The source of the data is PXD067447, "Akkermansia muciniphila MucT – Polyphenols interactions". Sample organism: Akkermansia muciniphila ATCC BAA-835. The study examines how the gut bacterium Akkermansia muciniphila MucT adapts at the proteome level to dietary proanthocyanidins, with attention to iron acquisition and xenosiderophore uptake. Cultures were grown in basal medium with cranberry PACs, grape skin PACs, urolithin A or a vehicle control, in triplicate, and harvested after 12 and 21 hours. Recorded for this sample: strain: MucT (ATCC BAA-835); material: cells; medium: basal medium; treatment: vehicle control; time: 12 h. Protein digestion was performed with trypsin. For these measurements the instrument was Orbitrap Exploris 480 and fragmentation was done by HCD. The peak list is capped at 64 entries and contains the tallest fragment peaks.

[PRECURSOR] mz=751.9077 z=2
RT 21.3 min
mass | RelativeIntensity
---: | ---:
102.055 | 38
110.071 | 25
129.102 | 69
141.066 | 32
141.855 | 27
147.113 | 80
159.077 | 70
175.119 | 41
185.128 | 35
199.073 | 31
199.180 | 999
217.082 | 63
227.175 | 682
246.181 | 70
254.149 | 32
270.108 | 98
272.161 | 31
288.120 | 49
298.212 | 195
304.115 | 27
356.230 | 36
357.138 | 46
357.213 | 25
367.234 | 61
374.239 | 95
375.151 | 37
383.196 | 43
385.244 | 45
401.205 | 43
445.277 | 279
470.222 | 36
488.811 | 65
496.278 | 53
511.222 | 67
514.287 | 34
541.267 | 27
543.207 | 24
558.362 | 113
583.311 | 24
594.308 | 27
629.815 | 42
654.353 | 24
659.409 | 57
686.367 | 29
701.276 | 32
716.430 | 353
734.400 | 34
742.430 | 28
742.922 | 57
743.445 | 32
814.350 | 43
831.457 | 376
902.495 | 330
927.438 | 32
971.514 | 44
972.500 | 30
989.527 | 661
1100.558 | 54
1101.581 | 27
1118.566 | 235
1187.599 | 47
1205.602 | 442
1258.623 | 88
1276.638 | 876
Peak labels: 102.055 = imm E; 129.102 = y1-18; 141.066 = int(AS-18); 147.113 = y1; 159.077 = int(AS); 185.128 = int(IA); 199.073 = int(SE-18); 199.180 = a2; 217.082 = int(SE); 227.175 = b2; 246.181 = y2; 254.149 = int(IAS-18); 270.108 = int(ASE-18); 272.161 = int(IAS); 288.120 = int(ASE); 298.212 = b3; 304.115 = int(SES); 356.230 = y3-18; 357.213 = y3-17; 367.234 = b4-18; 374.239 = y3; 375.151 = int(ASES); 385.244 = b4; 401.205 = int(IASE); 445.277 = y4; 496.278 = b5-18; 514.287 = b5; 558.362 = y5; 583.311 = b6-18; 629.815 = y13-18^2; 659.409 = y6; 716.430 = y7; 831.457 = y8; 902.495 = y9; 927.438 = b10-18; 971.514 = y10-18; 972.500 = y10-17; 989.527 = y10; 1100.558 = y11-18; 1118.566 = y11; 1187.599 = y12-18; 1205.602 = y12; 1258.623 = y13-18; 1276.638 = y13
Best candidate: LIASESADGTIAQVK
Chance of being right: 0.99
Other possibilities: none close
Modified residues: none
Molecular formula: C64H111N17O24
Calculated mass: 1501.7988 Da
Explained intensity: 91%
Bonds covered: 13 of 14
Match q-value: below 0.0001
Order not fixed by the main ion series: none